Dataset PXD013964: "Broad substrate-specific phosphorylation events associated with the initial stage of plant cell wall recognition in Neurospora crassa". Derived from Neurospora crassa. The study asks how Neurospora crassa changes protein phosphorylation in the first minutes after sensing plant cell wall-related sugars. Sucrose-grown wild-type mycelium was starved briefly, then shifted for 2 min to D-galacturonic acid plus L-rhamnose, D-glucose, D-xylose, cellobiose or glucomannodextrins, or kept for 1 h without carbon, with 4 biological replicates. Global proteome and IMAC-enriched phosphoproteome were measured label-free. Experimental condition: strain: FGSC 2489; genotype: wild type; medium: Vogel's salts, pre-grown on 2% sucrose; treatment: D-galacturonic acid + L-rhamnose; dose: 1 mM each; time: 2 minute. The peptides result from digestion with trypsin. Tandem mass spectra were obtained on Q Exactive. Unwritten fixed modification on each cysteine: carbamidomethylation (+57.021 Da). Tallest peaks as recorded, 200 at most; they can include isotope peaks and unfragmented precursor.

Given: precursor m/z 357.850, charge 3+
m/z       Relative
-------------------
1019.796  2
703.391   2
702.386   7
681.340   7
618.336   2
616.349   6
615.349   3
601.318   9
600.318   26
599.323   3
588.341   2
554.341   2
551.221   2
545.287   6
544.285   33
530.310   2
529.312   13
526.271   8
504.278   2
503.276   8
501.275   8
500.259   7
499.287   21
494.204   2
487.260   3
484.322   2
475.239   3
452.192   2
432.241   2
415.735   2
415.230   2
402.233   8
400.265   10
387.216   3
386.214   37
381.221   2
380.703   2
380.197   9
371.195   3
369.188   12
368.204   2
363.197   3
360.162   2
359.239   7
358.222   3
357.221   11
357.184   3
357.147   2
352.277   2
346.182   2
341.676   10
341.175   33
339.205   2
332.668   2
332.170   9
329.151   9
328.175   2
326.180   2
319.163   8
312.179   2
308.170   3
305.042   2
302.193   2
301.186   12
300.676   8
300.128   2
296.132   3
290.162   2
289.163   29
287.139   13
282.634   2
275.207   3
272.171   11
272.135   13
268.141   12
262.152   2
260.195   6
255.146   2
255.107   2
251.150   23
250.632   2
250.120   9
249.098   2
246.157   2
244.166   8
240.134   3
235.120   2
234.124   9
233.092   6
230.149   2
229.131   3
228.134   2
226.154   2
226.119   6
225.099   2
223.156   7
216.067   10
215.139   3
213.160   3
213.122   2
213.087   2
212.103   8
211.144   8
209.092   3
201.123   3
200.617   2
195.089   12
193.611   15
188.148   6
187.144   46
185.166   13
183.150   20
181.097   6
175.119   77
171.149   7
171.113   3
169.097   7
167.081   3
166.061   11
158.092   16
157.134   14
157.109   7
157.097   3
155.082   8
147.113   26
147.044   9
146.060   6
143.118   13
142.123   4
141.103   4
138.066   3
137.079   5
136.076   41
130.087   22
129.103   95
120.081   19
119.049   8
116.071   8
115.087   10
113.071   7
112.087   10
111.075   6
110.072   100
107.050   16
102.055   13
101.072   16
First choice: NYLHGTPNR
Chance of being right: 0.99
Next best: none in contention
Mods: none | Theoretical neutral mass: 1070.5257 Da | Share of listed intensity explained: 36% | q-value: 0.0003 | Measured neutral mass: 1070.528 Da | Residues the ladder does not order: N1-L3
Explained peaks: 175.119 is y(1) | 289.163 is y(2) | 386.214 is y(3) | 193.611 is y(3)++ | 487.260 is y(4) | 544.285 is y(5) | 681.340 is y(6) | 341.175 is y(6)++ | 157.109 is y(1)-H2O | 158.092 is y(1)-NH3 | 272.135 is y(2)-NH3 | 368.204 is y(3)-H2O | 369.188 is y(3)-NH3 | 526.271 is y(5)-H2O | 332.170 is y(6)-H2O++ | 250.120 is a(2) | 363.197 is a(3) | 308.170 is int(LHG) | 110.072 is H immonium | 112.087 is R-NH3 immonium | 136.076 is Y immonium | 111.075 is H immonium M+1 | 137.079 is Y immonium M+1 | 341.676 is y(6)++ M+1 | 387.216 is y(3) M+1 | 545.287 is y(5) M+1